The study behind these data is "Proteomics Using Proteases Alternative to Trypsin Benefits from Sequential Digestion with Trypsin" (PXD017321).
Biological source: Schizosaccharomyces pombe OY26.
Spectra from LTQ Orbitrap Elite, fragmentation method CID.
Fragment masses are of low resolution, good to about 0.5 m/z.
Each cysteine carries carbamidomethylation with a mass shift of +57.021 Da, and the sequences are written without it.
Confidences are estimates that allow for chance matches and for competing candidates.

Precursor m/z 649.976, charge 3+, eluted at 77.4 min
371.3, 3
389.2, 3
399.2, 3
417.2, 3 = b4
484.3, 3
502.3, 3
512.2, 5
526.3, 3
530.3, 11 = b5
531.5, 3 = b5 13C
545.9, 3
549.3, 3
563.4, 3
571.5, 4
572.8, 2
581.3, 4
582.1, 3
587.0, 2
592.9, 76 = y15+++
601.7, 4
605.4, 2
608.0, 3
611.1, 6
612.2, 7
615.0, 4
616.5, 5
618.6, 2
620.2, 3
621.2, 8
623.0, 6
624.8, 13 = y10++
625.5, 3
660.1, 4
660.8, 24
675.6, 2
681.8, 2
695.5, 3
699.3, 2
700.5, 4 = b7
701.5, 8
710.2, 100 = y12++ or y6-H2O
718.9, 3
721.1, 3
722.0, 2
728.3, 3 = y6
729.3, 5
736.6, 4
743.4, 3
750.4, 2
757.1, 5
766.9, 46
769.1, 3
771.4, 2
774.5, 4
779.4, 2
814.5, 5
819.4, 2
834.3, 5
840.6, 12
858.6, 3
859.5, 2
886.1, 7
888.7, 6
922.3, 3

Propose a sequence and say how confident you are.
1) DGPFLVASNRYLNHGQC, probability 0.99